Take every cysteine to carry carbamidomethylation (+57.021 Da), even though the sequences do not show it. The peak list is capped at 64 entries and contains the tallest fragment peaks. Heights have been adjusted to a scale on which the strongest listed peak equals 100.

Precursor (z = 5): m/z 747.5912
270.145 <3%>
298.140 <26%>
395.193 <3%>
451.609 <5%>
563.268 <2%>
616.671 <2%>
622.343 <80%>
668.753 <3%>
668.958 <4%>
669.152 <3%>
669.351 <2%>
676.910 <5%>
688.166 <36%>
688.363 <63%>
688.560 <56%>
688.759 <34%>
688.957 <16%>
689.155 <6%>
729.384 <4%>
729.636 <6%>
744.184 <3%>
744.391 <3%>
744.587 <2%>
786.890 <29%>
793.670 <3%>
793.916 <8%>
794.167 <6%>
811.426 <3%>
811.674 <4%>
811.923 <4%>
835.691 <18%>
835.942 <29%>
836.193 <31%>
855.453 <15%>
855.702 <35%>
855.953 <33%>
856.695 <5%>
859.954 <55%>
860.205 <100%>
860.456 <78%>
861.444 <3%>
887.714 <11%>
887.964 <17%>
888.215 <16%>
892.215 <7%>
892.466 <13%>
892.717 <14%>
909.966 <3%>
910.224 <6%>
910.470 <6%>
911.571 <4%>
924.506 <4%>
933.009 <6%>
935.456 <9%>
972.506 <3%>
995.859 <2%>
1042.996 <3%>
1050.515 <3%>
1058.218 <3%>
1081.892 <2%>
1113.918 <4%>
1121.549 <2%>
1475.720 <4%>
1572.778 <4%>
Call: PAEPPAWAGGARPGPGVWDPNWDRREPLSLINVR - low, 60%; other - low, 40%
Precursor neutral mass: 3732.920 Da
Explained peaks: 911.571 = y8 | 676.910 = y11^2 | 451.609 = y11^3 | 933.009 = y15^2 | 622.343 = y15^3 | 995.859 = y27^3 | 1113.918 = y30^3 | 688.166 = y31^5 | 298.140 = b3 | 395.193 = b4 | 935.456 = b19^2 | 924.506 = y15-NH3^2 | 270.145 = a3 | 744.184 = precursor-NH3^5 | 688.363 = y31^5+i | 688.560 = y31^5+2i | 688.759 = y31^5+3i | 744.391 = precursor-NH3^5+i | 744.587 = precursor-NH3^5+2i

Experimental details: Species of origin: Homo sapiens. Proteolysis was carried out with trypsin. Note that fragmentation was by HCD.